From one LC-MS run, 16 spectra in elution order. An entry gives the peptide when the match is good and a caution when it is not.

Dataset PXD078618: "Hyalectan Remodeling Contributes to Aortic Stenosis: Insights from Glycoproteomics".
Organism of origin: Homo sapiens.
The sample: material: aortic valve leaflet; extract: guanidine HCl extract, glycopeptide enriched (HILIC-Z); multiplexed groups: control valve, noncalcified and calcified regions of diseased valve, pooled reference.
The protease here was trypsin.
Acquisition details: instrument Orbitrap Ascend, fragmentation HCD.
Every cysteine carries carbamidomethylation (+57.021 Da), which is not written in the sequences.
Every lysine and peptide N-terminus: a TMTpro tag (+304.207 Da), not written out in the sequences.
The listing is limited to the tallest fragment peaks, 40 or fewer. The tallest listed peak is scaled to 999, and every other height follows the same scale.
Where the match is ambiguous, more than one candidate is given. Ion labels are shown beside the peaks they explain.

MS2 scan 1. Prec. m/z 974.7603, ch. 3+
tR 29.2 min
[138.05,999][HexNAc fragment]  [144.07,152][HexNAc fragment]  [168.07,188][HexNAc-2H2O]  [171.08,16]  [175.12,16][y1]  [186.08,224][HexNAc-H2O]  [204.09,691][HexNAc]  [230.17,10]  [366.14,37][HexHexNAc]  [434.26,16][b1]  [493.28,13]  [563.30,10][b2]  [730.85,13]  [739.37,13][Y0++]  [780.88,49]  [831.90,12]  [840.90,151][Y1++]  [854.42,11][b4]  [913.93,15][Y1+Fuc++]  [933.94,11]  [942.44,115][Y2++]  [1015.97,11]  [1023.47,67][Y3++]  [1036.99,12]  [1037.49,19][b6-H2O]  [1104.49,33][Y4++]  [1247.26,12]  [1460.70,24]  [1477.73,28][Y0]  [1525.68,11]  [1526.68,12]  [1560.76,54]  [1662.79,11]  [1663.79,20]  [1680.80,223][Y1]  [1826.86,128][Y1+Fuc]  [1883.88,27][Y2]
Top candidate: EEQYN(+1444.53)STFR
Confidence in the match: fairly confident
Next best: none in contention
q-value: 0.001

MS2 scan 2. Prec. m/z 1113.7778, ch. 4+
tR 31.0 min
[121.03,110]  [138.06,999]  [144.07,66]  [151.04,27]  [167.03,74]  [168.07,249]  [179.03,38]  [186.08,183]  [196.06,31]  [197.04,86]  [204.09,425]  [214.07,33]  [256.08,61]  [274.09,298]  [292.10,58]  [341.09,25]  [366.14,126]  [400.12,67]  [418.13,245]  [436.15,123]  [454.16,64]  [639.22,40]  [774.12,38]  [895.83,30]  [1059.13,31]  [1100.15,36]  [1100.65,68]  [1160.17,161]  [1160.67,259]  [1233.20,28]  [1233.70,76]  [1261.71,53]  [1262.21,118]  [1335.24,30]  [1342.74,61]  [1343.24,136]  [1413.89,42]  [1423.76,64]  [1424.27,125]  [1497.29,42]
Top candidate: unassigned

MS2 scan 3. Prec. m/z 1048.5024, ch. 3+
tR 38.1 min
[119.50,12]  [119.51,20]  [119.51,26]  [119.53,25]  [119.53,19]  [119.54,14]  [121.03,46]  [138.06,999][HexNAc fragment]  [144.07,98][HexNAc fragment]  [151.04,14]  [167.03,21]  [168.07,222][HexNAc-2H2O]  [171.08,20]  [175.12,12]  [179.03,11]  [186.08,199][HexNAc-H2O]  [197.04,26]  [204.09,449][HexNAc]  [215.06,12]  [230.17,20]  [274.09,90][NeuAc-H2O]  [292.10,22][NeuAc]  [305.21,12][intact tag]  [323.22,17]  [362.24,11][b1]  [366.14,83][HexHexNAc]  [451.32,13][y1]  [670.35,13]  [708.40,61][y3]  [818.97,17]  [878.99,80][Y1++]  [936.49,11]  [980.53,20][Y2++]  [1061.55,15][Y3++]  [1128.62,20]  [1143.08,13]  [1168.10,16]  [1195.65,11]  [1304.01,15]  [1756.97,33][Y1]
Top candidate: GGNVTLPCK, glycosylated (about 1590 Da of glycan, composition uncertain)
Confidence in the match: fairly confident
Next best: none in contention

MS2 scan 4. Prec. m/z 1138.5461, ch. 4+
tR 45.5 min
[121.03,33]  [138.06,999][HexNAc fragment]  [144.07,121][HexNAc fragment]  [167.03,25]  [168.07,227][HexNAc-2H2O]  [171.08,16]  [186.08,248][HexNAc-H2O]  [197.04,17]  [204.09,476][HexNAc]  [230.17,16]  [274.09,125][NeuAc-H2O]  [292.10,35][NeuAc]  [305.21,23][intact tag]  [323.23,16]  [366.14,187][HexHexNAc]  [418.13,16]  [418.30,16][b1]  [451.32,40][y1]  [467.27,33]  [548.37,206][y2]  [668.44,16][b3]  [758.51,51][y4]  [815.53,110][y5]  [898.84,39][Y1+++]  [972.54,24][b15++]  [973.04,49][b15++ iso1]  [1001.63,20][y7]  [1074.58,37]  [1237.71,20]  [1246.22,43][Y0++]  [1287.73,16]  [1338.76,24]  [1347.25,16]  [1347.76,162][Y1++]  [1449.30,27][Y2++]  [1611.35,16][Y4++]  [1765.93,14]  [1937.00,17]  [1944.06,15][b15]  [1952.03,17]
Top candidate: LHINHNNLTESVGPLPK with an N-glycan of about 2060 Da, composition not settled
Confidence in the match: fairly confident
Next best: none in contention

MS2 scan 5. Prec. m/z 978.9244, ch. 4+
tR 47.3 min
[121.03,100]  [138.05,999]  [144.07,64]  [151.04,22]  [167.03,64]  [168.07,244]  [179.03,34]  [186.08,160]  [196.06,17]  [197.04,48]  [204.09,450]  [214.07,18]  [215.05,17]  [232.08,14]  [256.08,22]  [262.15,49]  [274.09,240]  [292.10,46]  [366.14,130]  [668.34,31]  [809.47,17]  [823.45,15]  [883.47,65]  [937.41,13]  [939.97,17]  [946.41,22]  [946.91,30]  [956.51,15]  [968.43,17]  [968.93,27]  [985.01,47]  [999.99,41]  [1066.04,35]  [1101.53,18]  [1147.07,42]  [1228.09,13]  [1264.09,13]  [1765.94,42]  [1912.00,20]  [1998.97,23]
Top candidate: no reliable match

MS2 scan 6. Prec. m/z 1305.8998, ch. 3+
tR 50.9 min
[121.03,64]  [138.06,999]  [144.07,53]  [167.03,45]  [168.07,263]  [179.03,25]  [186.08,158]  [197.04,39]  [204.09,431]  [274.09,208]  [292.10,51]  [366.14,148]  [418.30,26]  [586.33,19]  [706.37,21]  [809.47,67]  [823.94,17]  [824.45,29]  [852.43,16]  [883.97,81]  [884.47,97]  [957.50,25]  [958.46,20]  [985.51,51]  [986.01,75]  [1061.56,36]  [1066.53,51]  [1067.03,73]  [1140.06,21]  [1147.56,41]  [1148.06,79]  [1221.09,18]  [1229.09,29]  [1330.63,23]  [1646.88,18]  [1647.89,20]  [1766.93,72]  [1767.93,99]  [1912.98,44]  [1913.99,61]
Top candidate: unassigned

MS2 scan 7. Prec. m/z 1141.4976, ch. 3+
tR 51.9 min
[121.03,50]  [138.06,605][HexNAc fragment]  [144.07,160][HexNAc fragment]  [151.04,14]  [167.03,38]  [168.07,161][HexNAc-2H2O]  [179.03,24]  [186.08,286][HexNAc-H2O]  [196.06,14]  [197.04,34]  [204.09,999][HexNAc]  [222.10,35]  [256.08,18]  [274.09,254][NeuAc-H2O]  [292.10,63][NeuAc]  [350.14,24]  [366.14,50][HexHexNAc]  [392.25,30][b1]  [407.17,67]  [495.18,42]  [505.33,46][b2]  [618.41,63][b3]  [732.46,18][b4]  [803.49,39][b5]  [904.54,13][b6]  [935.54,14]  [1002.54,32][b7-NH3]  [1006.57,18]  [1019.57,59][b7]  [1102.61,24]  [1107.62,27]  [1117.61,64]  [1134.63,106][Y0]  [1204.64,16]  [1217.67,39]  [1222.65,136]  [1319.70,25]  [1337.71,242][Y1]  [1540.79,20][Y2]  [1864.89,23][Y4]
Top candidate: SIINATDP plus an N-glycan near 2288 Da; its composition is open
Confidence in the match: fairly confident
Next best: none in contention

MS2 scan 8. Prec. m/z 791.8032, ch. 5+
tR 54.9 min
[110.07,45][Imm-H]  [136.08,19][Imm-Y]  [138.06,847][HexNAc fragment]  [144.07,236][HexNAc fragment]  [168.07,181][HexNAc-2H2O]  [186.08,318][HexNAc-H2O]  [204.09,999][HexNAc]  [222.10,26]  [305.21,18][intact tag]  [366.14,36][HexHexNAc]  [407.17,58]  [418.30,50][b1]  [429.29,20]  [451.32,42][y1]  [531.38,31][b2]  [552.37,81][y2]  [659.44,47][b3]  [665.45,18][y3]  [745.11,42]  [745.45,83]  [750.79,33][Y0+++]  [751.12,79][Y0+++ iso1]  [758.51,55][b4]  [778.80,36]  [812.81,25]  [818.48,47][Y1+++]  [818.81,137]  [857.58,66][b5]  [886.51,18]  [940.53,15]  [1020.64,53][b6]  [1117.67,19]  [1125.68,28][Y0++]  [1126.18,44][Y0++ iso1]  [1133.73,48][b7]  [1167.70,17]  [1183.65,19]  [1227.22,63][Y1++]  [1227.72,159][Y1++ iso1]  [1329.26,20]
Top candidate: LLQVVYLHSNN(+1704.63)ITK
Confidence in the match: fairly confident
Next best: none in contention
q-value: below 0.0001

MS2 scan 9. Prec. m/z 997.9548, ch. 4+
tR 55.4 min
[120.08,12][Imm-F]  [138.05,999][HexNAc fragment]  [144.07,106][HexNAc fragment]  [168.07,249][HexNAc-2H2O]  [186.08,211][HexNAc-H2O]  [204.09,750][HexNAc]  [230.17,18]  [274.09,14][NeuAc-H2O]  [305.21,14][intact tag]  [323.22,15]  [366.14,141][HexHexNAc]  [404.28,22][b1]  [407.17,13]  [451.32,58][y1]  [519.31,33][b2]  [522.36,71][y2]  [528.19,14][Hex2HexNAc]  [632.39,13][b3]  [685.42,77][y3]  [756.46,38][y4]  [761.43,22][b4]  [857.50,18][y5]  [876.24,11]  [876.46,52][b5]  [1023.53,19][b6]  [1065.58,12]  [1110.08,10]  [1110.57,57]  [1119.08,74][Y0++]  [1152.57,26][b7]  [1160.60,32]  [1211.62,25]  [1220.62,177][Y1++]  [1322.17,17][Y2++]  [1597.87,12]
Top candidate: VDLEDFENNTAYAK plus an N-glycan near 1752 Da; its composition is open
Confidence in the match: fairly confident
Next best: none in contention

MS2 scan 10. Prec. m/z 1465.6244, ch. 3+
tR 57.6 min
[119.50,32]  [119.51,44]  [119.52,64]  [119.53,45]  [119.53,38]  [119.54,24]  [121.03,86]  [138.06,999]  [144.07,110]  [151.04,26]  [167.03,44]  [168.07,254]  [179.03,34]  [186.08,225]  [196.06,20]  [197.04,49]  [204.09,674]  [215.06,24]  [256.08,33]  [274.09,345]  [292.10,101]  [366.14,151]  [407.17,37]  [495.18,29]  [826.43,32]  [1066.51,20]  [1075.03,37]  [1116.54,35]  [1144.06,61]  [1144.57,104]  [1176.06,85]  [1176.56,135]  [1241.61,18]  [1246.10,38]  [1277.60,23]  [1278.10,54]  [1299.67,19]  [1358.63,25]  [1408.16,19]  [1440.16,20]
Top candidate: not identified

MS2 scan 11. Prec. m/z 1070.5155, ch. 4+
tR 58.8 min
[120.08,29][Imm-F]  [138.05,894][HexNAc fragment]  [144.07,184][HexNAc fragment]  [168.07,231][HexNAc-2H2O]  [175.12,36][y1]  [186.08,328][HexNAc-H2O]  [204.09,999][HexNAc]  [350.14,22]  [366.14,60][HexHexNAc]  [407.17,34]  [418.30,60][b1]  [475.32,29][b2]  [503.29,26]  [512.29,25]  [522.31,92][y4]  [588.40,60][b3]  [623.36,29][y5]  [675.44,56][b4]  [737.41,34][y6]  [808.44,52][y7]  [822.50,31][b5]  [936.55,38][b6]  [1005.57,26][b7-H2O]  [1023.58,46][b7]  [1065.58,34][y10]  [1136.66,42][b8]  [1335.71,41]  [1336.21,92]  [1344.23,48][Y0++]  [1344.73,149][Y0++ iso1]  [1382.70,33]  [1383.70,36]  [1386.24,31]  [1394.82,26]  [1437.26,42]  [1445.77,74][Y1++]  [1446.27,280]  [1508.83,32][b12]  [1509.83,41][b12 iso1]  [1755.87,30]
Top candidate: LGLSFNSISAVDNGSLANTPHLR, glycosylated (about 1591 Da of glycan, composition uncertain), taking the precursor as the M+1 isotope peak
Confidence in the match: fairly confident
Next best: none in contention

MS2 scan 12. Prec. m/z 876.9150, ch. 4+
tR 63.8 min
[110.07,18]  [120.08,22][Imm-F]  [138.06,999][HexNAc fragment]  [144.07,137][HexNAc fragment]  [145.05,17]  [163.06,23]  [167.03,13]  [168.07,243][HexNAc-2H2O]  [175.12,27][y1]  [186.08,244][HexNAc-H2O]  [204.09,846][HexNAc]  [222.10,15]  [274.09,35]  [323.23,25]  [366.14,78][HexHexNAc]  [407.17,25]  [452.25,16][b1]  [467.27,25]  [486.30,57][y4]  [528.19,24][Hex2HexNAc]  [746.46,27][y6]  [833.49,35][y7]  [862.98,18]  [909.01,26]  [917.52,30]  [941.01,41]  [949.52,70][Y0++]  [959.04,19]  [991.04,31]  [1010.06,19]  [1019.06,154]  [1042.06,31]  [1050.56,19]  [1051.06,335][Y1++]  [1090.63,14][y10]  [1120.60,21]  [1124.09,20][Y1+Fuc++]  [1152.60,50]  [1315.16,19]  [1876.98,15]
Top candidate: M(+15.99)IEN(+1606.59)GSLSFLPTLR
Confidence in the match: fairly confident
Next best: none in contention
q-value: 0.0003

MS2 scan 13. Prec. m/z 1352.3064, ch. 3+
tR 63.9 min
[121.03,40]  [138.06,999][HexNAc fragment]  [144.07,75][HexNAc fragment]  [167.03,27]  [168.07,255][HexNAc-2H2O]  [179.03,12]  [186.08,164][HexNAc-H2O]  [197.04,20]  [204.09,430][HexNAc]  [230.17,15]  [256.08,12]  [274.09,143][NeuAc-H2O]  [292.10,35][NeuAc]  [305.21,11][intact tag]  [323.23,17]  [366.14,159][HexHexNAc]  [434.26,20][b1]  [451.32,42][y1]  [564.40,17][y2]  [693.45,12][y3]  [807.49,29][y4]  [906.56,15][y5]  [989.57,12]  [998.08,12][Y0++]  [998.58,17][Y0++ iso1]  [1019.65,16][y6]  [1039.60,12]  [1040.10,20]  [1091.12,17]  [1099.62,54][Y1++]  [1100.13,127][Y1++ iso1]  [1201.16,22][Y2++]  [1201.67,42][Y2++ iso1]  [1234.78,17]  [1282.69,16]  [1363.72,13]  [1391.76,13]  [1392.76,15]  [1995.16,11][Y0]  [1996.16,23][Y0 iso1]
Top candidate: EVNDTLLVNELK, glycosylated (about 2060 Da of glycan, composition uncertain)
Confidence in the match: fairly confident
Next best: none in contention

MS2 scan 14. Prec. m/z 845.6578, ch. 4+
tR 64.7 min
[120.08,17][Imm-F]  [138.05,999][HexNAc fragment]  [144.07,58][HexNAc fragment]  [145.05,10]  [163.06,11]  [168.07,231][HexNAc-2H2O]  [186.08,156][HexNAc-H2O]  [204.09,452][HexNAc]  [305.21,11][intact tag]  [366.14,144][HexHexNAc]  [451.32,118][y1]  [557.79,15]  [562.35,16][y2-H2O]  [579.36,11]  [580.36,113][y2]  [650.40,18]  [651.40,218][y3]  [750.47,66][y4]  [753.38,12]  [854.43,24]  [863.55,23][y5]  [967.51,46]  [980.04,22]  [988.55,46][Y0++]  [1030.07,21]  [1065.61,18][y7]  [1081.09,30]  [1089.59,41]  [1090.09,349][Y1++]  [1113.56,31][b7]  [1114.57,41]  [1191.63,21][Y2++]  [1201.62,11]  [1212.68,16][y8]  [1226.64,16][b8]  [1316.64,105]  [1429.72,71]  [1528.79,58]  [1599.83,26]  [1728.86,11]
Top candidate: NMTLFSDLVAEK plus an N-glycan near 1404 Da; its composition is open
Confidence in the match: fairly confident
Next best: none in contention

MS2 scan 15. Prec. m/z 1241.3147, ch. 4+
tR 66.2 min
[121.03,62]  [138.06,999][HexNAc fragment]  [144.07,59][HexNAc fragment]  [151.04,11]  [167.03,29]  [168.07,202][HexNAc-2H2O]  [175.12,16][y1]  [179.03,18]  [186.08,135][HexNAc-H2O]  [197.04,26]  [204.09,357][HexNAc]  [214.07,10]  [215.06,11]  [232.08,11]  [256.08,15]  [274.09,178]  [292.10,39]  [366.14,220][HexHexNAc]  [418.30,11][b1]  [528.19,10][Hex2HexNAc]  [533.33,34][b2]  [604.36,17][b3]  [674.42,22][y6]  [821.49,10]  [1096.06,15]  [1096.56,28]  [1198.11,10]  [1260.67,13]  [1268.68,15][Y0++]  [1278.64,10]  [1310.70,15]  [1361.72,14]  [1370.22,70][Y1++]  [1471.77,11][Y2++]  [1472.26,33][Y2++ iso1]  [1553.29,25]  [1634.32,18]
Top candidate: LDAPTNLQFVNETDSTVLVR with an N-glycan of about 2426 Da, composition not settled
Confidence in the match: fairly confident
Next best: none in contention

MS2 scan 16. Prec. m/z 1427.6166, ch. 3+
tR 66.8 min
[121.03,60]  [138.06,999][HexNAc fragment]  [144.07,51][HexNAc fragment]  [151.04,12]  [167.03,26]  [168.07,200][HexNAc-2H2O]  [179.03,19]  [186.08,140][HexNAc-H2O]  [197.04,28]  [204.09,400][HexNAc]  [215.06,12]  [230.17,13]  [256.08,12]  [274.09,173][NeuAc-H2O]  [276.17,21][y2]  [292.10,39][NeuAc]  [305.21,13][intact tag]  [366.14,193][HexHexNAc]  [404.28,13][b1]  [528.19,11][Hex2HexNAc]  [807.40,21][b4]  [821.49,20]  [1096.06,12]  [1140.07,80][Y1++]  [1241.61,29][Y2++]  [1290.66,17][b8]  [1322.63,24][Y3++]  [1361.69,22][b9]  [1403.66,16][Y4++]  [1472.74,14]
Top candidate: VCQDCPLLAPLN(+2204.77)DTR
Confidence in the match: fairly confident
Next best: none in contention
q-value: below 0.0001